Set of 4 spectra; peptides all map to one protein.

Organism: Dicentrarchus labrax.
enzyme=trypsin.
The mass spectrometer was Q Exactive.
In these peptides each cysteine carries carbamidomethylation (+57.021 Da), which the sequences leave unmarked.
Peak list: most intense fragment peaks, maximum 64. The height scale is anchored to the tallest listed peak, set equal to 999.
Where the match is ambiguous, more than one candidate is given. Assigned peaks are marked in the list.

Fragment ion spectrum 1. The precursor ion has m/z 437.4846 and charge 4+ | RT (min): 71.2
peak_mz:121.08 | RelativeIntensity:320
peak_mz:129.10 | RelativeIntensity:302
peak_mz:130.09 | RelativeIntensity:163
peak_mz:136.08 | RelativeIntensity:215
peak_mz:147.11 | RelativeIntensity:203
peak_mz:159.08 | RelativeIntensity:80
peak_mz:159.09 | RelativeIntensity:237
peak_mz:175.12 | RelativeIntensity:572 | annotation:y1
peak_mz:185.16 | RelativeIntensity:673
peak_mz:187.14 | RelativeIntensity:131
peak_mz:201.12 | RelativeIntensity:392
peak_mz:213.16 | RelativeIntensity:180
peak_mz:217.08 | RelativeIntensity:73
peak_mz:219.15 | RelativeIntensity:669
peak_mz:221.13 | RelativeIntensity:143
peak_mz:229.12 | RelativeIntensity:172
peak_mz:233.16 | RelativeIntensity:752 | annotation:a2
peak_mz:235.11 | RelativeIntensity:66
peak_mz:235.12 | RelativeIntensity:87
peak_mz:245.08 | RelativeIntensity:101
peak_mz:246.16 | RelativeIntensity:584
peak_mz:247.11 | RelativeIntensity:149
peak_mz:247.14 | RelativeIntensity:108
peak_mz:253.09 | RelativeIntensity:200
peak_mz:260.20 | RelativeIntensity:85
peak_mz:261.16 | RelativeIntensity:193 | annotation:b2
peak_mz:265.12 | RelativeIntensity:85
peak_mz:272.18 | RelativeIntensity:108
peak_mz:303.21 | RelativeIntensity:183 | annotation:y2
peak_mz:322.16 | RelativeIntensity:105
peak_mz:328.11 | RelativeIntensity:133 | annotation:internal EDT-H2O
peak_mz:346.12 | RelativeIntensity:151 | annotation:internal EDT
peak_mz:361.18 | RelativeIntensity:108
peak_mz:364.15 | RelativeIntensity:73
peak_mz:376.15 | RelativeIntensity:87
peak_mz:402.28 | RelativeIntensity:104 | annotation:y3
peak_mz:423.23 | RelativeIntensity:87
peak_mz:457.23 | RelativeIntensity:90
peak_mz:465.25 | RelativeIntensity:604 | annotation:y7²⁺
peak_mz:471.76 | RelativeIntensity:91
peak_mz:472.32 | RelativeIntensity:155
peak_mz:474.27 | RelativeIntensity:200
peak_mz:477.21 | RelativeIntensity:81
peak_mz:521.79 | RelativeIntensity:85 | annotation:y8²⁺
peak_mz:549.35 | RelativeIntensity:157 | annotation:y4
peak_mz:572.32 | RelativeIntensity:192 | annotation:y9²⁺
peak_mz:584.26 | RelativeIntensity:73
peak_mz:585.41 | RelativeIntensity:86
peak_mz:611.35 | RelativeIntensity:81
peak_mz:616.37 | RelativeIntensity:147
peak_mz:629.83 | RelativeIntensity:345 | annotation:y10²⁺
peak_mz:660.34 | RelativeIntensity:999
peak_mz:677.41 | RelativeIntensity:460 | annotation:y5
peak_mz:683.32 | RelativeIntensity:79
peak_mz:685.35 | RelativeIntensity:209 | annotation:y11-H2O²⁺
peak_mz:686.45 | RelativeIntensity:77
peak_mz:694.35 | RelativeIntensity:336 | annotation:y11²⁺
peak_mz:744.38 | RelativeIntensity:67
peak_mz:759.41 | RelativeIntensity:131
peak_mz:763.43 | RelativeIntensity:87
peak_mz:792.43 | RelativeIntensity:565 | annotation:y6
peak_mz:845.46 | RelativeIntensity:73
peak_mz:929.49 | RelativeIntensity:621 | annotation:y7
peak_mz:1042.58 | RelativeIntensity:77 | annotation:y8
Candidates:
1. LFVEDTIHDQFVKR, 0.99

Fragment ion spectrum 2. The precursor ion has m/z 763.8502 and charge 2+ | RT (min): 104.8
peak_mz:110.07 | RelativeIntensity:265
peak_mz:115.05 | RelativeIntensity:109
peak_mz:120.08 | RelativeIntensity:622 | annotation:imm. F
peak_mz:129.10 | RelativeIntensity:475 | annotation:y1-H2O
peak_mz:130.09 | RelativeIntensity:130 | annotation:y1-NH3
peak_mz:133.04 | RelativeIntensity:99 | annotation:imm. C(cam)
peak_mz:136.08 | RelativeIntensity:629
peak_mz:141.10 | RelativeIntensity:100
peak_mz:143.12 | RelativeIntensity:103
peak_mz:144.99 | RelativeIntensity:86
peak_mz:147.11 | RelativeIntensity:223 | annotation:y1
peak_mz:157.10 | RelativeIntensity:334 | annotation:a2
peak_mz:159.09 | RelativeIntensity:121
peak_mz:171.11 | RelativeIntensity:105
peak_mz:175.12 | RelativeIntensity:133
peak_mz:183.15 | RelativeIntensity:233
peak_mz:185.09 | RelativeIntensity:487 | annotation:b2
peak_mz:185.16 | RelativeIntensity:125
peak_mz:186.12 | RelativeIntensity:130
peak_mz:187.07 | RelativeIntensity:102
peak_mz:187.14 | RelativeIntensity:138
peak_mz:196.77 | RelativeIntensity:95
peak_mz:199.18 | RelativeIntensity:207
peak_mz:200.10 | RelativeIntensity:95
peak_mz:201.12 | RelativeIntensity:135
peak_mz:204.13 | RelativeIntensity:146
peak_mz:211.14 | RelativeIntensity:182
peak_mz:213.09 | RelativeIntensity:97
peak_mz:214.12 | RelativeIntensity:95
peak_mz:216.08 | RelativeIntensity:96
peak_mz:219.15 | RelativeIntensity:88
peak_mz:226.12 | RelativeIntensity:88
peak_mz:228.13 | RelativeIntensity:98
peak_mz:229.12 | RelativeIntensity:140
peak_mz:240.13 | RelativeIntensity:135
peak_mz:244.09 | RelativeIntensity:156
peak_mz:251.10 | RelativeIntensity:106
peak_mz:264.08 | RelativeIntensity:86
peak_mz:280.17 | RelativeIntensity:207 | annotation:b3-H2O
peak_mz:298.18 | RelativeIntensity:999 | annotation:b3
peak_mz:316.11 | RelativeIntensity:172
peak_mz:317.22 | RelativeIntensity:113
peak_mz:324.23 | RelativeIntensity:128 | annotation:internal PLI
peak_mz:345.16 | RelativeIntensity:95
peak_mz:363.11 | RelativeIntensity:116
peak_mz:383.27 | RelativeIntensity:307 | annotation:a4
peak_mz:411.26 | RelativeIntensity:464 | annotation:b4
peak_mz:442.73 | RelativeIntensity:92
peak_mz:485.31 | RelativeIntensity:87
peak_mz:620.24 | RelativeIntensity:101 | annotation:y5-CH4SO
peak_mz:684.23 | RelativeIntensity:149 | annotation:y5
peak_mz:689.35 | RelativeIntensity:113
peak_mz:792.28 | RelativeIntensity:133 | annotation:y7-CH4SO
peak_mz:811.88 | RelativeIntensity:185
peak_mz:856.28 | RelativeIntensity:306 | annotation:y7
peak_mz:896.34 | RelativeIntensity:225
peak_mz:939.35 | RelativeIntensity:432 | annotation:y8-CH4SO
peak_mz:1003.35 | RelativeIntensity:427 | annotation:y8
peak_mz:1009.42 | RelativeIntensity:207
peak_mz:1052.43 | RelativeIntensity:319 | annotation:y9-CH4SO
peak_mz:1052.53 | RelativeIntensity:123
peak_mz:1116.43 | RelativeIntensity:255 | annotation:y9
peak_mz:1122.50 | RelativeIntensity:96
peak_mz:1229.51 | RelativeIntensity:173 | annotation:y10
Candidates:
1. SPLIIFGDCDM(ox)DK, 0.99

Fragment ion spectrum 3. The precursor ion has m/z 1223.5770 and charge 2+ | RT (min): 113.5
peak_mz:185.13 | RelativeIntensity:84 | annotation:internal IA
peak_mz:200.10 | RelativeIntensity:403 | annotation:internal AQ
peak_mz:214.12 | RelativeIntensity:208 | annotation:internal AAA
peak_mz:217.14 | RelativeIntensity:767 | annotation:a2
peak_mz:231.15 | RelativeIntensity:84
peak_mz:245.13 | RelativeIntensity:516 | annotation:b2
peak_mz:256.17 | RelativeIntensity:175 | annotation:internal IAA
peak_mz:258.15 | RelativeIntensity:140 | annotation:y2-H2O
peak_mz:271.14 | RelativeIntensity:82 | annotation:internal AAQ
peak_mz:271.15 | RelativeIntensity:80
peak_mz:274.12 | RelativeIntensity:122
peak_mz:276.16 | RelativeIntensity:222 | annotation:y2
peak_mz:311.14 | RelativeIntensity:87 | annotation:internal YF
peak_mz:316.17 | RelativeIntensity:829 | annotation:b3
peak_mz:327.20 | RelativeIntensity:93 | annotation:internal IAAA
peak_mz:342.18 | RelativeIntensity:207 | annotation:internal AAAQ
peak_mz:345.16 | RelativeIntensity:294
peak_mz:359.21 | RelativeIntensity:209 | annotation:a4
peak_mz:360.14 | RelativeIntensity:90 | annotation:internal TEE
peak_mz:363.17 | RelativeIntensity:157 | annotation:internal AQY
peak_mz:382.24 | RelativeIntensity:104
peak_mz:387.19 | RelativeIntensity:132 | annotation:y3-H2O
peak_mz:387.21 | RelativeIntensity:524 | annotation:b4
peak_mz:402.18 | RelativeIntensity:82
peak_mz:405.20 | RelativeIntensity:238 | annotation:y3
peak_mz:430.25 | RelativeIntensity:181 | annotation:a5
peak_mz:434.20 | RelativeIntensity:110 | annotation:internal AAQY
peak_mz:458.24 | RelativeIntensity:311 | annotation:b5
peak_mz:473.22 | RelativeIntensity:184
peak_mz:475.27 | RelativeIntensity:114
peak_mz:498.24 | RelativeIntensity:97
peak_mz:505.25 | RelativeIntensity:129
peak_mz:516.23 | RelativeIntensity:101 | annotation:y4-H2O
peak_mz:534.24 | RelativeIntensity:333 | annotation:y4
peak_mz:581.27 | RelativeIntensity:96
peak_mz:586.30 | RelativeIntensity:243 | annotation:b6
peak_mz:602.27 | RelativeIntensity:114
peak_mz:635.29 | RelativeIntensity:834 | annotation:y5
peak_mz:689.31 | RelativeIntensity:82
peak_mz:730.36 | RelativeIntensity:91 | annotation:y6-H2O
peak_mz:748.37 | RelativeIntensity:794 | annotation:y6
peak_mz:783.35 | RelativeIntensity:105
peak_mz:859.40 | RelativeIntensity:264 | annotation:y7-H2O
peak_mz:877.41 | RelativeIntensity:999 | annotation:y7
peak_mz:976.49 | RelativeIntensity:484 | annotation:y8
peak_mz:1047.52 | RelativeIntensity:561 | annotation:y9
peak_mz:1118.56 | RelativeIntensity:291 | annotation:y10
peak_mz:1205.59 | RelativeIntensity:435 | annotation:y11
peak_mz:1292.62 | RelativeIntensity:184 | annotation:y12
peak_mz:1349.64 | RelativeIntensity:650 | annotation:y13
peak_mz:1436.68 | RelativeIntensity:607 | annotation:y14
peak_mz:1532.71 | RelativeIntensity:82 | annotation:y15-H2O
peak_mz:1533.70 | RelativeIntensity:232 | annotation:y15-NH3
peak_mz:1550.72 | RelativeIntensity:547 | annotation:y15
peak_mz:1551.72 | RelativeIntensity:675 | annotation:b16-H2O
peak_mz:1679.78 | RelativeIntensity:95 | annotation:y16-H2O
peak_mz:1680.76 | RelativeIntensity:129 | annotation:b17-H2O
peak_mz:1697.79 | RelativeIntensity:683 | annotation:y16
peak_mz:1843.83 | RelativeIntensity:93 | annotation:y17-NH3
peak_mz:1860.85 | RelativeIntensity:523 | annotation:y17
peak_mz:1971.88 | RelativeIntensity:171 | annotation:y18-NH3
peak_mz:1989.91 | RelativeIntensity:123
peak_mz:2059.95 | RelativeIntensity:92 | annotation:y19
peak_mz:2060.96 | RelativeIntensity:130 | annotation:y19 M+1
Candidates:
1. MIAAAQYFNSGSSAAVELTEEEK, 0.99

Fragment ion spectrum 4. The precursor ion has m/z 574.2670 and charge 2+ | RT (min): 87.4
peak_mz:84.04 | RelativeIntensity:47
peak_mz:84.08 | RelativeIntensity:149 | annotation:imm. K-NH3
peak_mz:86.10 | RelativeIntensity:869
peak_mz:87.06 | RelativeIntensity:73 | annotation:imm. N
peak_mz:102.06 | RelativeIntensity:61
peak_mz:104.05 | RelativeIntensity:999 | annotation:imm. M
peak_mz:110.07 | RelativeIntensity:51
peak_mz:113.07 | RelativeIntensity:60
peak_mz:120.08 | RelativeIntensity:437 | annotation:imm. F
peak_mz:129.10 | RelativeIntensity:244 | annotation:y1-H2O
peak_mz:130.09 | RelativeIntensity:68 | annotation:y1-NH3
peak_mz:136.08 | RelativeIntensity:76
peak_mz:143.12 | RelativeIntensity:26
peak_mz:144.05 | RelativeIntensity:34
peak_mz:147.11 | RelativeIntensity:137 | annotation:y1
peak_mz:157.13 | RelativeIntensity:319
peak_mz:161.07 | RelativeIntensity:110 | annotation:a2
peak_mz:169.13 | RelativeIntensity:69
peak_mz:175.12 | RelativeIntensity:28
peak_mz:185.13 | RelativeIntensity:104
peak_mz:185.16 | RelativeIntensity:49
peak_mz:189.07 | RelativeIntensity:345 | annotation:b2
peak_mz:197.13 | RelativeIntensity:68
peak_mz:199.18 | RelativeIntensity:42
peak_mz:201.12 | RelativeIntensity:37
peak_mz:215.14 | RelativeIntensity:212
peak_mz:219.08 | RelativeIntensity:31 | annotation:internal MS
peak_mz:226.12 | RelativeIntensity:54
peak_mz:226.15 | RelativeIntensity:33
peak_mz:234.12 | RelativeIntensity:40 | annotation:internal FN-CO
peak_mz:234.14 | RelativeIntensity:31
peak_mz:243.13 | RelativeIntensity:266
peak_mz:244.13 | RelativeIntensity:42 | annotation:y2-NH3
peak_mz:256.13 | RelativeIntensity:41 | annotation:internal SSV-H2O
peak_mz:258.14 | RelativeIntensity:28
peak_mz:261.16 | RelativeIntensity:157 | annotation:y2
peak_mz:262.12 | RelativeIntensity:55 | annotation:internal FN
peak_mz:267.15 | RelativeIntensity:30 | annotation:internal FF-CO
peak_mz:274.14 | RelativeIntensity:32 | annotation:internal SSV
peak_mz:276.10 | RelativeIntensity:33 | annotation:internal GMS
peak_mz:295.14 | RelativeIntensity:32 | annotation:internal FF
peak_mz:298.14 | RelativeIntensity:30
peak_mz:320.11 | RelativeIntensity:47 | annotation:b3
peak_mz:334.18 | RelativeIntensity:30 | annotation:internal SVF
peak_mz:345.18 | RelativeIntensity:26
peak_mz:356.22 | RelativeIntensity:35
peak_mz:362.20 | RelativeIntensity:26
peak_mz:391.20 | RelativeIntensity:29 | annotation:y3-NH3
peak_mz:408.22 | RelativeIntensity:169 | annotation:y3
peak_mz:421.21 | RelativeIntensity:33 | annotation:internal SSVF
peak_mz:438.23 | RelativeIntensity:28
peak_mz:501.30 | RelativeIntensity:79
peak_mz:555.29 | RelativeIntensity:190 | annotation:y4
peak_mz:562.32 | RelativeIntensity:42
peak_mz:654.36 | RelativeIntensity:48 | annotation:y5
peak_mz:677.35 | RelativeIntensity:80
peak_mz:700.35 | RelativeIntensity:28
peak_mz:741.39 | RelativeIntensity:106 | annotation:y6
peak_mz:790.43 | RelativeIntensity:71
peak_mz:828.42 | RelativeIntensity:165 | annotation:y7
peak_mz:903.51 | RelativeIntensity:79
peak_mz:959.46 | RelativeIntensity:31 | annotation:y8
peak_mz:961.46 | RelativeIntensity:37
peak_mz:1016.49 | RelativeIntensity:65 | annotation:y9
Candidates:
1. MGMSSVFFNK, 0.99

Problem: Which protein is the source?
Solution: formyltetrahydrofolate dehydrogenase (aldh1l1, A0A8C4HCS5).

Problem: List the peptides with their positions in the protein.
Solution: MIAAAQYFNSGSSAAVELTEEEK (341-363), SPLIIFGDCDMDK (717-729), MGMSSVFFNK (733-742), LFVEDTIHDQFVKR (752-765).

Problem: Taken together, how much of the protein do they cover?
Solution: The covered part amounts to 60 of 936 residues (6%).